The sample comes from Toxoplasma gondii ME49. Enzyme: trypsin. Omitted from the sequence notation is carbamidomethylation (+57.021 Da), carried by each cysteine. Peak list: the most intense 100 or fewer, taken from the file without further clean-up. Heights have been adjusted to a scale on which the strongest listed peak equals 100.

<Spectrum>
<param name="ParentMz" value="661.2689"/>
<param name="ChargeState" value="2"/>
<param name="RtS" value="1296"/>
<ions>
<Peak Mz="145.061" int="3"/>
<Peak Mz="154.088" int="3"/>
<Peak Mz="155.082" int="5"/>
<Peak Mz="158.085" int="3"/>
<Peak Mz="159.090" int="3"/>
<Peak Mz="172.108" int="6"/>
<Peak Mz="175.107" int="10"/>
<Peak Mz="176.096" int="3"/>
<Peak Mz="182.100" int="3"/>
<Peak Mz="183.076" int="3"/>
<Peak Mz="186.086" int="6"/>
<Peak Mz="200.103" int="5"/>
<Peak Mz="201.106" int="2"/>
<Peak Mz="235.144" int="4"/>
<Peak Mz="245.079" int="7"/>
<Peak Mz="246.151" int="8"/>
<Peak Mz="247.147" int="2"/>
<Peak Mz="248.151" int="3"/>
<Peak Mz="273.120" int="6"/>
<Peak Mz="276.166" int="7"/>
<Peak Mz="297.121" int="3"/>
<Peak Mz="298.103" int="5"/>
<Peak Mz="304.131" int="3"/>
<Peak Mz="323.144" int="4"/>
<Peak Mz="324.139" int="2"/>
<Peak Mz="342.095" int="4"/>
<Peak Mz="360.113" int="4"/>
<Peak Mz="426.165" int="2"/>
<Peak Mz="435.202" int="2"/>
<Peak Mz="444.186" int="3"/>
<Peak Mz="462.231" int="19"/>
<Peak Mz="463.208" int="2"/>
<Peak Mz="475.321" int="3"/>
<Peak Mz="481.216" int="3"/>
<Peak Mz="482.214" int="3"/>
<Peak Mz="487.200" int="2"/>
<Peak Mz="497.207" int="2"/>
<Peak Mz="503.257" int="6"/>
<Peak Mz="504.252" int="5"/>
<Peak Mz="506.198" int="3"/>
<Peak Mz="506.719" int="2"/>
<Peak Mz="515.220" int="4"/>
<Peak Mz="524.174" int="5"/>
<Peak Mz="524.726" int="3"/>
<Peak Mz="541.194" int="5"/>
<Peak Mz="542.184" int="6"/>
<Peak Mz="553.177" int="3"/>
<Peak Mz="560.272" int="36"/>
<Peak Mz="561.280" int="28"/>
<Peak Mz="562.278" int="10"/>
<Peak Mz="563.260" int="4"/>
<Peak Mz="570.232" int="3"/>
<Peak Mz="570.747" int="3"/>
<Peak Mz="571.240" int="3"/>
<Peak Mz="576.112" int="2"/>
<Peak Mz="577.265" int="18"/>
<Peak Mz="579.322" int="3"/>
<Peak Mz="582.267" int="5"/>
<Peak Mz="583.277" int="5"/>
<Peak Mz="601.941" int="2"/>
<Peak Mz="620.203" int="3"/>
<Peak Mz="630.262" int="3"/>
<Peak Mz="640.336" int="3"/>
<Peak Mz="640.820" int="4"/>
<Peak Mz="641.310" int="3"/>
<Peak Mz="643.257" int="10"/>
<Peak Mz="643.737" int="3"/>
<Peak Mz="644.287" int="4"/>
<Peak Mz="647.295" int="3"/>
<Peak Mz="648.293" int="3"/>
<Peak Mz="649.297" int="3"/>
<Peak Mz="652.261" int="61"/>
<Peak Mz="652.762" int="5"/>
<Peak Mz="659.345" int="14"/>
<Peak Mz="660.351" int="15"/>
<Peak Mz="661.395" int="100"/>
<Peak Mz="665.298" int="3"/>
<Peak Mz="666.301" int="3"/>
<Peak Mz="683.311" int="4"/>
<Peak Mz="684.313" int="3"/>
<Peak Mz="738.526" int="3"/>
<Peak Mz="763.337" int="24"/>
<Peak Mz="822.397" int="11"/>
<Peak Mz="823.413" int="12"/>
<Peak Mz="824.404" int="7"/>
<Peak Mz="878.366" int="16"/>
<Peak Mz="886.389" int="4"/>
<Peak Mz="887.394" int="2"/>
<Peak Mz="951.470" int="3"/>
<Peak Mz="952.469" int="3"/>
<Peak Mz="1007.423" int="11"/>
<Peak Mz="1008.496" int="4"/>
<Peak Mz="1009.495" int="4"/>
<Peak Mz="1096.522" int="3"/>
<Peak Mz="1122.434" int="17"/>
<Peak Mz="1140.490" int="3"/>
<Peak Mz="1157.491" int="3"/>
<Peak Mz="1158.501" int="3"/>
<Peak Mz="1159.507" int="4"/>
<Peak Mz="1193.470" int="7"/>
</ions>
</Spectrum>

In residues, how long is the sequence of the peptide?
11 residues.

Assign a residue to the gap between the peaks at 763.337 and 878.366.
The match is aspartate (D): gap 115.029, residue mass 115.027.

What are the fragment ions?
276.166 = y2; 462.231 = y4; 763.337 = y6; 878.366 = y7; 1122.434 = y9; 1193.470 = y10; 200.103 = b2; 183.076 = b2-NH3; 297.121 = b3-H2O; 298.103 = b3-NH3; 426.165 = b4-H2O; 541.194 = b5-H2O; 172.108 = a2; 652.261 = p-H2O++; 159.090 = W immonium; 652.762 = p-H2O++ iso1

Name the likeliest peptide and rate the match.
QADEDWDGETR - near certain

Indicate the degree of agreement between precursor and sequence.
m/z (calc) = 661.2682; error = +1.1 ppm.

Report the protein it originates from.
AP2 domain transcription factor AP2XI-2 (AP2XI2, A0A125YJB8), residues 533 to 543.

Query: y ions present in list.
y2, y4, y6, y7, y9 and y10.